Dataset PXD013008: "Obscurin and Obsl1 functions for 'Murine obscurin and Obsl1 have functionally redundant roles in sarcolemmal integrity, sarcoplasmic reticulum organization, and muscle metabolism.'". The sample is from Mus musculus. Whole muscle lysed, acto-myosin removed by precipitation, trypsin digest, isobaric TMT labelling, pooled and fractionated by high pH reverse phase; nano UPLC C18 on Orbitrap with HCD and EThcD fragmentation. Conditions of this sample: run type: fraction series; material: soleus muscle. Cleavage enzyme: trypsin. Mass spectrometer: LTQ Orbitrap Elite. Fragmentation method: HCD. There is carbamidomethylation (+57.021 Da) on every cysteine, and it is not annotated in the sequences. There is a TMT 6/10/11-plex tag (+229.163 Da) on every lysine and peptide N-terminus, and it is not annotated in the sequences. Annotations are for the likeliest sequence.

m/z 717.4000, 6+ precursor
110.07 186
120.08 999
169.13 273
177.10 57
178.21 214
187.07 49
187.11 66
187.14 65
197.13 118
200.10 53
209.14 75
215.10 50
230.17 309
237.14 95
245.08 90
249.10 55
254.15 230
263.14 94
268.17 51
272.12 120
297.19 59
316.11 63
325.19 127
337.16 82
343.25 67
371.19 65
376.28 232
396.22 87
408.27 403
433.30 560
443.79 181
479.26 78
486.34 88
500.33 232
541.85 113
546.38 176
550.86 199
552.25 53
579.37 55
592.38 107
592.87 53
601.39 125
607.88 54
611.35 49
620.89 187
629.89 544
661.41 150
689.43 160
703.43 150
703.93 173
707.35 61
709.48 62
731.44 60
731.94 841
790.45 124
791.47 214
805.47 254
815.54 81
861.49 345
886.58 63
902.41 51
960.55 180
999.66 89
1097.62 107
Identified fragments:
* 120.08 = imm F
* 731.94 = b10^2
* 433.30 = y2
* 629.89 = b8^2
* 408.27 = b3^2
* 861.49 = y6
* 230.17 = tag ion
* 169.13 = internal PV-28
* 805.47 = b11^2
* 376.28 = y1
* 500.33 = b5^2
* 254.15 = internal PVG
* 550.86 = b6^2
* 620.89 = b8-18^2
* 110.07 = imm H
* 443.79 = b4^2
* 960.55 = y7
* 546.38 = y3
* 703.93 = b9^2 13C
* 661.41 = y4
* 703.43 = b9^2
* 325.19 = internal PVGA
* 601.39 = b7^2
* 790.45 = y5
* 272.12 = internal GVD
* 197.13 = internal PV
* 541.85 = b6-18^2
* 1097.62 = y8
* 592.38 = b7-18^2
* 237.14 = internal HV
* 245.08 = internal DE
* 999.66 = b5
* 396.22 = internal PVGAA
* 815.54 = b3
* 209.14 = internal HV-28
* 187.11 = internal VD-28
* 371.19 = internal VGVD
* 316.11 = internal ADE
* 886.58 = b4
* 592.87 = b7-17^2
* 200.10 = internal AQ
* 215.10 = internal VD
* 187.07 = internal DA
Proposed sequence: KLDALTTGFGFPVGAATLADEVGVDVAQHVAEDLGK (confidence 0.90)
Mods: only the fixed ones | Molecular formula: C185[13C]12H315N44[15N]3O59 | Bonds covered: 17 of 35 | Precursor neutral mass: 4298.356 Da